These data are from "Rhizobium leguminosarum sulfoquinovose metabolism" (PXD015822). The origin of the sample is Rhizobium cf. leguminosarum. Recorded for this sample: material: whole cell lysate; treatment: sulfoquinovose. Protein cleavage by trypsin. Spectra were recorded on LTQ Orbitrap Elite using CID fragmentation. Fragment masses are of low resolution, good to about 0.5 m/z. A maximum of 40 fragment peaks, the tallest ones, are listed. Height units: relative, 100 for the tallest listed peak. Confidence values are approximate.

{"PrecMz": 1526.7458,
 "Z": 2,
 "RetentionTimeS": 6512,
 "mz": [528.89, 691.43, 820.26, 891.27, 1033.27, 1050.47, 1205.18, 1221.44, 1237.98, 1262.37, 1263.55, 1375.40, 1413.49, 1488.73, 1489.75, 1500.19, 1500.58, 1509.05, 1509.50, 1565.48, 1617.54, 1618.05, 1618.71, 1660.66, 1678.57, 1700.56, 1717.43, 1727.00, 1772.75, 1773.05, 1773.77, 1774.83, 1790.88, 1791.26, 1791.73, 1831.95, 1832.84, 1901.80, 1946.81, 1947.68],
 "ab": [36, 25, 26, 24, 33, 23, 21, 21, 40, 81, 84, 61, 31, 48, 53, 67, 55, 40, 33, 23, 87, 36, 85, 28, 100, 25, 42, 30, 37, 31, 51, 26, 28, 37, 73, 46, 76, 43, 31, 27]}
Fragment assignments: 691.43 is y7; 820.26 is y8; 891.27 is y9; 1050.47 is b11; 1221.44 is b13; 1262.37 is y13; 1375.40 is y14; 1413.49 is y28++; 1488.73 is y15; 1617.54 is y16; 1660.66 is b17-NH3; 1790.88 is b18; 1831.95 is y18
First choice: GAVFADAGTLFGNDVELLGADQAEGTSASLR - 0.90
Elemental formula: C131H206N36O48
Theoretical neutral mass: 3051.4785 Da
Cleavages seen: 10 of 30
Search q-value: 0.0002